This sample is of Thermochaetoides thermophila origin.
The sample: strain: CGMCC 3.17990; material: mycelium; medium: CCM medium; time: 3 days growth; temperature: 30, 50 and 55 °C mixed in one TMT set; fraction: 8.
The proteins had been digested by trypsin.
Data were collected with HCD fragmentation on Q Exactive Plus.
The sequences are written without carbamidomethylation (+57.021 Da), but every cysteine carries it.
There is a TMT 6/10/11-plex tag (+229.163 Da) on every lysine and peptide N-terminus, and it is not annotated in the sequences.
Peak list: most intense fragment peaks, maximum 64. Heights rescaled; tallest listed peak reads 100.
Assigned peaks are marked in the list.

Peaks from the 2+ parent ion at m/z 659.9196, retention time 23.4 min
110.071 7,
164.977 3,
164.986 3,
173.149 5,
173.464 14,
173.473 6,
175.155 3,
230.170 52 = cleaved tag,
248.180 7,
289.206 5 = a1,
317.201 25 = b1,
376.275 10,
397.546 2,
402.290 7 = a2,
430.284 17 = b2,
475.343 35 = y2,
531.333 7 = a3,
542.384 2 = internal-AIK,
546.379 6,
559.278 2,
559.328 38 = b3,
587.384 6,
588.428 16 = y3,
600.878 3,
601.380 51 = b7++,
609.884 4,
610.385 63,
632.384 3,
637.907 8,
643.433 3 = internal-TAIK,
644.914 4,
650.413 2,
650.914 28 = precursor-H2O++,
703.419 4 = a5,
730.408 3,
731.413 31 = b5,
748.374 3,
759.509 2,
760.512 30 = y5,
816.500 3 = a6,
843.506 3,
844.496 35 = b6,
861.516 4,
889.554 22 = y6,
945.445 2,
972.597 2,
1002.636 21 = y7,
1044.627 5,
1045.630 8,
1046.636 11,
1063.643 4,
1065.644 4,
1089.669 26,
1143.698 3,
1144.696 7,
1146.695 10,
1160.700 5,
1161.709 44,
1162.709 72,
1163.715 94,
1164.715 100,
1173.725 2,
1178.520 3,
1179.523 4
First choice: SLETAIKV
P(correct): 99%
Modified residues: only the fixed ones | Theoretical neutral mass: 1317.8273 Da | Error: -2.0 ppm | Cleavages seen: 6 of 7 | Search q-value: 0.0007 | Organism: Chaetomium thermophilum | Neutral mass: 1317.825 Da | Stretches of unproven order: T4-A5